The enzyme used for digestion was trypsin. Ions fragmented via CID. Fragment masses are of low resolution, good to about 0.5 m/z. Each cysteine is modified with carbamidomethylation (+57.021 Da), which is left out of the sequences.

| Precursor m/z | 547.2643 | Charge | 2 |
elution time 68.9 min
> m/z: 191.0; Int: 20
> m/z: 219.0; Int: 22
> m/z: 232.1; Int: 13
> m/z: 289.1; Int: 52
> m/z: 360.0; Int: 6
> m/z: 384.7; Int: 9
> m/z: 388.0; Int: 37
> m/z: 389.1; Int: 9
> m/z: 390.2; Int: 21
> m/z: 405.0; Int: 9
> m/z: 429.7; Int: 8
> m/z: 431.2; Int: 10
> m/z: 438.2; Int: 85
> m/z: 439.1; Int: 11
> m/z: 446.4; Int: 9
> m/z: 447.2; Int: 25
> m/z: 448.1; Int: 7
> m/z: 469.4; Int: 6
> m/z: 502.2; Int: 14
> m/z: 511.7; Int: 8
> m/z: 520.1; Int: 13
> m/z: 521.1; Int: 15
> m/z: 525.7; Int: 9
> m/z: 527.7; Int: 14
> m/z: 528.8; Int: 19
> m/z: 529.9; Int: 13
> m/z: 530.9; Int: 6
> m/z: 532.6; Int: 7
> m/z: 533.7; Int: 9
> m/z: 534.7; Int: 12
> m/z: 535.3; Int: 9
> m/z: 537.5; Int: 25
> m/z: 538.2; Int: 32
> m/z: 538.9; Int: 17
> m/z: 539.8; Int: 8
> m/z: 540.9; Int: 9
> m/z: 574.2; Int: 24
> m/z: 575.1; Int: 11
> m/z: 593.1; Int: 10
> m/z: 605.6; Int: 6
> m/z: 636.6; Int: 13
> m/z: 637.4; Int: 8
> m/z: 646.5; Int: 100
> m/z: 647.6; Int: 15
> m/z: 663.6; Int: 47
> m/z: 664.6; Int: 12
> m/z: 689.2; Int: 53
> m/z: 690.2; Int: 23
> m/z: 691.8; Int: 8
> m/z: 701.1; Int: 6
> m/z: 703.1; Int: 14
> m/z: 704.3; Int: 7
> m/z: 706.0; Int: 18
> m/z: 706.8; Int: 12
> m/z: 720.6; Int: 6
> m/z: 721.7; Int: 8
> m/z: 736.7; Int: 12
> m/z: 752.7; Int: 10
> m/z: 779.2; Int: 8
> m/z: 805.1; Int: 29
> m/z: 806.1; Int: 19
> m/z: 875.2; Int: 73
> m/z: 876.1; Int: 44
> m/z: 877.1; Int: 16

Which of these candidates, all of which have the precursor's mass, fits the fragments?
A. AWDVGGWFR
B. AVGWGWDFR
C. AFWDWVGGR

C

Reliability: 0.99
Peak annotations: 232.1 (y2); 289.1 (y3); 388.0 (y4); 574.2 (y5); 689.2 (y6); 875.2 (y7); 438.2 (y7^2+); 511.7 (y8^2+); 219.0 (b2); 405.0 (b3); 520.1 (b4); 706.0 (b5); 805.1 (b6); 191.0 (a2); 538.2 (parent-H2O^2+); 389.1 (y4 13C); 575.1 (y5 13C); 690.2 (y6 13C); 806.1 (b6 13C); 876.1 (y7 13C)